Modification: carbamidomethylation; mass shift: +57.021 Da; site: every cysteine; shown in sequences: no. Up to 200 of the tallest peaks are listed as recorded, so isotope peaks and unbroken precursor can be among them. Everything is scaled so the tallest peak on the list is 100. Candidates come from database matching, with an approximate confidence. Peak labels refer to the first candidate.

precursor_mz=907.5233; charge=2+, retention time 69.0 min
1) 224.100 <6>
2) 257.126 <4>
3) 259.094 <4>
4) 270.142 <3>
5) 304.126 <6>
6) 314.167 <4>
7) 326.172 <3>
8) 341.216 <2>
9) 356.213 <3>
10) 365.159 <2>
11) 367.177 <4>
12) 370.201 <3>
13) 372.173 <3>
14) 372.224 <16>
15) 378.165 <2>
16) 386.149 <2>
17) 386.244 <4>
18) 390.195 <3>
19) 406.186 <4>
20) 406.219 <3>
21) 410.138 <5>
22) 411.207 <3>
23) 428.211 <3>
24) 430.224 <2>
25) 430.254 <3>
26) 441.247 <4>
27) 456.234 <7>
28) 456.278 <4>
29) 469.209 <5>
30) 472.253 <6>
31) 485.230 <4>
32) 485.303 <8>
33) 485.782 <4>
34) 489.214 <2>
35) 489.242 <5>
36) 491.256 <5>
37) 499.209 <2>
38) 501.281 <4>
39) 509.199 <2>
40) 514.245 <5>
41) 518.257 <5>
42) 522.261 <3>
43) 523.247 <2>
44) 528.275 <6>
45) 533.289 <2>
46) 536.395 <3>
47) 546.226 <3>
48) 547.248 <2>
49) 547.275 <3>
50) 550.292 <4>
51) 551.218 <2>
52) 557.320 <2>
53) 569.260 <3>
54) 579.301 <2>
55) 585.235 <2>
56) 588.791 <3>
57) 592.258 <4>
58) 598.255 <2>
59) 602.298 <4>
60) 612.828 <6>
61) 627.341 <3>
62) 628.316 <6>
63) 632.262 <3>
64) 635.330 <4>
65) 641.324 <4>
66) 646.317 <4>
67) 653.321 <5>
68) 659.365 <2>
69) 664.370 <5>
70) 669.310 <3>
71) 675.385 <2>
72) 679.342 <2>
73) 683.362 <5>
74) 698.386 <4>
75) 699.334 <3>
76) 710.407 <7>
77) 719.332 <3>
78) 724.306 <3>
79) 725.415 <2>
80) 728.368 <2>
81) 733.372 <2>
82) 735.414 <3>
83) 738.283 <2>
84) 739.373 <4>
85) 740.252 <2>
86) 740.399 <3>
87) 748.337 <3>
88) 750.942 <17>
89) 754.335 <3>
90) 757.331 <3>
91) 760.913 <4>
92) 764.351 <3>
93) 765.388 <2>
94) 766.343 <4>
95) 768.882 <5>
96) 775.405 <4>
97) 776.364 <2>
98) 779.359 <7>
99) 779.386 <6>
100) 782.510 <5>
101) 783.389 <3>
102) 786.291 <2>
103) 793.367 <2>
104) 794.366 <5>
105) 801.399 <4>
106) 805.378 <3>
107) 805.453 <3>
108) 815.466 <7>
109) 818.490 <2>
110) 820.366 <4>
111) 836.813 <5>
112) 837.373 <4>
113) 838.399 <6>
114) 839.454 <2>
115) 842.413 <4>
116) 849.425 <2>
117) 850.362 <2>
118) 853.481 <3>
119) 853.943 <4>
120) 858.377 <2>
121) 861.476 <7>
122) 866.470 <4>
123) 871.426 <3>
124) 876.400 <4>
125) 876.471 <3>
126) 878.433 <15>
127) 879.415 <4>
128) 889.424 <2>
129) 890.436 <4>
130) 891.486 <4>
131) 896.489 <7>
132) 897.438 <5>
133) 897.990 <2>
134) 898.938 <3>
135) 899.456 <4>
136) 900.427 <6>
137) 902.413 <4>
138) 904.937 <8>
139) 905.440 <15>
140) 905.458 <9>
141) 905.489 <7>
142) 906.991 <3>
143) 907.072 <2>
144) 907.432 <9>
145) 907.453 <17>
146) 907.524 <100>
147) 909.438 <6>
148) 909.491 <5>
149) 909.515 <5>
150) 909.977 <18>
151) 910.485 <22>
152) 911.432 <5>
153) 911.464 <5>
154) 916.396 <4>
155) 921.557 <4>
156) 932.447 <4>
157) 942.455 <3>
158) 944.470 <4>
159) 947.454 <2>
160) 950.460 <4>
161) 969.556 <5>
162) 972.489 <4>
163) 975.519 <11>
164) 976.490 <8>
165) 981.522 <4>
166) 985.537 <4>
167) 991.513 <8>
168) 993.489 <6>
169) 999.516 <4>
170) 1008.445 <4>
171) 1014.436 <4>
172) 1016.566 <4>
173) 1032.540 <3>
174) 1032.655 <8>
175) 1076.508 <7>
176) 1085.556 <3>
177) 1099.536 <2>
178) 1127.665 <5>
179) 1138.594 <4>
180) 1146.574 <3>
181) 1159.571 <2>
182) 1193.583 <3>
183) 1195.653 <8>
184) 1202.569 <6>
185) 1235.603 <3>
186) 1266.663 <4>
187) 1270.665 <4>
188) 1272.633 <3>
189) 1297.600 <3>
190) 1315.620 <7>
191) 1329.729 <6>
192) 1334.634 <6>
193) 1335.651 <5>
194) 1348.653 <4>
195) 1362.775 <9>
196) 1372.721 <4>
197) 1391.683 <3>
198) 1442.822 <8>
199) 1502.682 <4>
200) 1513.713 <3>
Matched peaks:
m/z 372.224: y4
m/z 485.303: y5 +L
m/z 782.510: y8 +ALL
m/z 1032.655: y10 +LH
m/z 750.942: y14^2
m/z 815.466: y15^2 +E
m/z 314.167: b3 +AIE
m/z 669.310: b6 +PEE
m/z 1032.540: b9 +ILH
m/z 1329.729: b12 +ALL
m/z 1442.822: b13 +L
m/z 522.261: b5-H2O
m/z 1085.556: b10-H2O
m/z 907.524: parent^2
Likeliest peptide: AIEPEEILHALLLPGAK (90%)
Modified residues: none
Calculated monoisotopic mass: 1813.0349 Da
Intensity explained: 19%
Observed mass: 1813.032 Da

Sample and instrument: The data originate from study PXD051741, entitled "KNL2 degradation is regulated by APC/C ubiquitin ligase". The biological material was derived from Arabidopsis thaliana. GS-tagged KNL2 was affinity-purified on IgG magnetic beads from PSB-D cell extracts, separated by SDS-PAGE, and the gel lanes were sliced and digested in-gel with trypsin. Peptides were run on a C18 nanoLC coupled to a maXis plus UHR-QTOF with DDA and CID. Sample conditions: extract: IgG bead affinity purification, in-gel tryptic digest. Digest: trypsin. Acquisition instrument: maXis.